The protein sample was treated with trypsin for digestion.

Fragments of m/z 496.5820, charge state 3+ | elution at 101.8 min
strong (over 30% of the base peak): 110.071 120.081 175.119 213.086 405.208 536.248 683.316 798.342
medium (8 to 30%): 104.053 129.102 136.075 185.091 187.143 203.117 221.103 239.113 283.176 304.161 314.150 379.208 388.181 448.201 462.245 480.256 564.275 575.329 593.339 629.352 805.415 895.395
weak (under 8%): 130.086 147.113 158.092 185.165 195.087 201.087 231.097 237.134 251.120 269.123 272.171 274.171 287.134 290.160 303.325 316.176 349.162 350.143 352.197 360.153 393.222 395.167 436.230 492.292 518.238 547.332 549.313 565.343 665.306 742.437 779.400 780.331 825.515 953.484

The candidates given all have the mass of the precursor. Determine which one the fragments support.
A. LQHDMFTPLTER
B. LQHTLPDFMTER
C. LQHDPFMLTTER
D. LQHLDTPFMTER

B, peptide LQHTLPDFMTER. Count of matched b and y ions: 4 for A, 12 for B, 4 for C and 8 for D.

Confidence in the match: 99%
Marked peaks:
405.208: y3
536.248: y4
120.081: imm(F)
683.316: y5
175.119: y1
213.086: int PD
798.342: y6
110.071: imm(H)
575.329: b5-H2O
462.245: b4-H2O
379.208: b3
593.339: b5
480.256: b4
239.113: int HT
895.395: y7
304.161: y2
185.091: int PD-CO
221.103: int HT-H2O
104.053: imm(M)
805.415: b7
388.181: y3-NH3
448.201: y7^2
352.197: int HTL
518.238: y4-H2O
565.343: a5
360.153: int PDF
287.134: y2-NH3
780.331: y6-H2O
158.092: y1-NH3
231.097: int TE
665.306: y5-H2O